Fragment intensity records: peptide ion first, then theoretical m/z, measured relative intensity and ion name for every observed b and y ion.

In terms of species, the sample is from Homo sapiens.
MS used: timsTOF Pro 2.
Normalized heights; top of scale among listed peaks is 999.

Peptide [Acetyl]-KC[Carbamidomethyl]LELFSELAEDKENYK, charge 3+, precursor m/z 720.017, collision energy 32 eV
424.219: 586 y3,
460.731: 631 b7^2,
498.735: 413 y8^2,
525.252: 558 b8^2,
553.262: 424 y4,
573.270: 391 b4,
581.794: 999 b9^2,
619.799: 50 y10^2,
681.357: 368 y5,
796.384: 519 y6,
803.395: 530 b13^2,
857.912: 285 y14^2,
925.426: 960 y7,
996.463: 536 y8,
1006.469: 642 b16^2,
1049.497: 324 b8,
1109.547: 251 y9,
1162.581: 541 b9,
1233.618: 413 b10,
1238.590: 380 y10

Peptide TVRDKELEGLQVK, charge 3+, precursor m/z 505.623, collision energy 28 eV
365.198: 999 b6^2,
374.240: 389 y3,
421.740: 894 b7^2,
472.251: 506 b4,
486.261: 364 b8^2,
514.772: 604 b9^2,
522.308: 691 y9^2,
544.345: 894 y5,
571.314: 715 b10^2,
600.346: 444 b5,
635.344: 629 b11^2,
673.388: 586 y6,
684.878: 592 b12^2,
729.389: 906 b6,
786.472: 481 y7,
842.473: 407 b7,
915.515: 308 y8,
971.516: 290 b8

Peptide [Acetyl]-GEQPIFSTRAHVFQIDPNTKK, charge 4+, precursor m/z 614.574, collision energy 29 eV
229.082: 780 b2,
357.140: 876 b3,
587.351: 486 y5,
595.332: 725 y10^2,
702.378: 260 y6,
714.346: 999 b6,
801.378: 68 b7,
815.462: 315 y7,
871.471: 561 y15^2,
945.005: 821 y16^2,
1050.073: 848 y18^2,
1397.754: 588 y12

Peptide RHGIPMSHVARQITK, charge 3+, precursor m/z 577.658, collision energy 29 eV
358.724: 960 y6^2,
464.273: 663 b4,
520.304: 835 y9^2,
634.351: 999 y11^2,
685.865: 937 b12^2,
716.441: 827 y6,
742.407: 718 b13^2,
779.398: 515 b7,
787.933: 804 y14^2,
792.931: 234 b14^2,
815.510: 523 y7,
916.457: 578 b8,
952.569: 328 y8,
1015.525: 172 b9

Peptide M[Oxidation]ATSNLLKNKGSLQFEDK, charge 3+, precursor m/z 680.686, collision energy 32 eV
320.127: 894 b3,
538.251: 506 y4,
583.296: 999 y10^2,
631.332: 953 b12^2,
647.344: 408 y11^2,
687.874: 585 b13^2,
751.903: 920 b14^2,
825.438: 703 b15^2,
860.965: 598 y15^2,
889.959: 618 b16^2,
947.472: 848 b17^2,
989.508: 335 b9

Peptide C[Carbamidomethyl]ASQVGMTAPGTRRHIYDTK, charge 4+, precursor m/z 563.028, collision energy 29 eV
232.075: 280 b2,
248.160: 319 y2,
319.107: 255 b3,
447.166: 400 b4,
546.234: 347 b5,
603.255: 325 b6,
623.836: 389 y10^2,
639.335: 302 y5,
672.363: 739 y11^2,
707.881: 341 y12^2,
734.296: 143 b7,
758.405: 492 y13^2,
823.925: 70 y14^2,
835.344: 95 b8,
852.436: 999 y15^2,
862.428: 271 b16^2,
901.970: 260 y16^2,
932.495: 120 y7,
965.999: 235 y17^2

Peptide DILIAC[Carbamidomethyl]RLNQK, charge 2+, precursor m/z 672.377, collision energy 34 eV
229.118: 340 b2,
275.171: 140 y2,
342.202: 918 b3,
389.214: 185 y3,
455.286: 317 b4,
502.298: 196 y4,
526.324: 258 b5,
658.399: 230 y5,
686.354: 126 b6,
818.430: 626 y6,
842.455: 152 b7,
889.467: 861 y7,
955.539: 306 b8,
1002.551: 999 y8,
1069.582: 202 b9,
1115.635: 519 y9,
1197.641: 143 b10,
1228.719: 121 y10

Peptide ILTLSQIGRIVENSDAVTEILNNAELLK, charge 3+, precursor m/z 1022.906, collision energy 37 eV
260.197: 742 y2,
373.281: 480 y3,
502.324: 441 y4,
597.882: 647 b11^2,
687.404: 335 y6,
719.425: 502 b13^2,
762.941: 759 b14^2,
771.922: 675 y14^2,
801.446: 759 y7,
815.438: 206 y15^2,
820.454: 486 b15^2,
826.503: 357 b8,
855.973: 301 b16^2,
905.507: 731 b17^2,
914.531: 932 y8,
956.031: 558 b18^2,
986.515: 469 y18^2,
1020.552: 463 b19^2,
1027.615: 374 y9,
1077.094: 999 b20^2,
1133.636: 312 b21^2,
1149.619: 407 y21^2,
1156.657: 368 y10,
1194.757: 184 b11,
1247.679: 569 b23^2,
1257.705: 301 y11,
1323.799: 201 b12,
1347.719: 580 b25^2,
1356.773: 435 y12,
1404.261: 625 b26^2,
1427.810: 251 y13,
1460.803: 508 b27^2

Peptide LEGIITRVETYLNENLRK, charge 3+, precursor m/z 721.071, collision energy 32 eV
243.134: 249 b2,
265.674: 462 y4^2,
300.155: 402 b3,
303.214: 345 y2,
387.217: 183 y6^2,
392.240: 267 b7^2,
413.239: 276 b4,
416.298: 216 y3,
441.774: 363 b8^2,
443.759: 504 y7^2,
506.295: 489 b9^2,
525.291: 267 y8^2,
530.341: 582 y4,
556.819: 321 b10^2,
575.814: 336 y9^2,
627.371: 42 b6,
638.351: 471 b11^2,
659.383: 594 y5,
689.870: 300 y11^2,
694.893: 360 b12^2,
751.914: 237 b13^2,
767.920: 276 y12^2,
773.426: 540 y6,
783.472: 411 b7,
818.444: 678 y13^2,
874.986: 999 y14^2,
886.510: 168 y7,
929.999: 207 b16^2,
931.528: 147 y15^2,
960.039: 717 y16^2,
1008.050: 255 b17^2,
1011.583: 165 b9,
1024.560: 471 y17^2,
1049.574: 519 y8,
1112.631: 246 b10,
1150.621: 78 y9,
1275.694: 150 b11,
1279.664: 117 y10,
1388.778: 78 b12,
1502.821: 30 b13

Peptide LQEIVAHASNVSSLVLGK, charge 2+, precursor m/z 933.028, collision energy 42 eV
317.218: 409 y3,
416.287: 763 y4,
583.345: 82 b5,
654.382: 627 b6,
703.435: 563 y7,
791.441: 500 b7,
1003.578: 173 y10,
1074.615: 999 y11,
1211.674: 345 y12,
1249.654: 718 b12,
1282.711: 372 y13,
1336.686: 254 b13

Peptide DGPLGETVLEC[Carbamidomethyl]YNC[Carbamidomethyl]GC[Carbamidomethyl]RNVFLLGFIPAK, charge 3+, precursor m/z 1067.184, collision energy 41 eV
270.108: 597 b3,
315.203: 589 y3,
383.193: 639 b4,
428.287: 481 y4,
440.214: 913 b5,
569.257: 604 b6,
632.377: 762 y6,
670.304: 560 b7,
745.461: 604 y7,
769.373: 891 b8,
796.443: 726 y14^2,
858.545: 582 y8,
882.457: 208 b9,
1005.613: 359 y9,
1011.499: 359 b10,
1015.011: 848 y17^2,
1095.026: 999 y18^2,
1159.548: 755 y19^2,
1171.504: 668 b20^2,
1216.090: 704 y20^2,
1265.624: 510 y21^2,
1316.148: 941 y22^2,
1380.669: 639 y23^2,
1409.180: 862 y24^2

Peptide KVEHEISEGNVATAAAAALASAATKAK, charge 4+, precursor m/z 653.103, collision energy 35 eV
374.222: 225 y8^2,
412.219: 175 b7^2,
430.764: 428 y9^2,
447.293: 233 y4,
466.282: 124 y10^2,
476.740: 431 b8^2,
494.272: 661 b4,
505.251: 327 b9^2,
518.330: 194 y5,
537.319: 501 y12^2,
562.273: 428 b10^2,
572.838: 533 y13^2,
589.367: 327 y6,
608.356: 665 y14^2,
611.807: 882 b11^2,
623.315: 486 b5,
647.325: 346 b12^2,
658.880: 560 y15^2,
676.399: 416 y7,
694.399: 739 y16^2,
697.849: 385 b13^2,
733.368: 389 b14^2,
736.399: 610 b6,
743.933: 393 y17^2,
747.436: 369 y8,
768.886: 194 b15^2,
804.405: 999 b16^2,
823.431: 295 b7,
829.465: 439 y19^2,
839.923: 288 b17^2,
860.520: 257 y9,
875.442: 622 b18^2,
931.557: 591 y10,
937.503: 696 y21^2,
952.473: 206 b8,
1002.594: 323 y11,
1009.495: 264 b9,
1073.631: 291 y12,
1123.538: 163 b10,
1144.668: 233 y13,
1215.706: 183 y14,
1222.606: 163 b11,
1316.753: 334 y15

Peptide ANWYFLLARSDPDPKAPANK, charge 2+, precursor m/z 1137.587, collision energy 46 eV
429.246: 514 y4,
500.283: 969 y5,
725.430: 297 y7,
937.510: 554 y9,
1139.569: 999 y11,
1337.664: 326 b11,
1549.743: 752 b13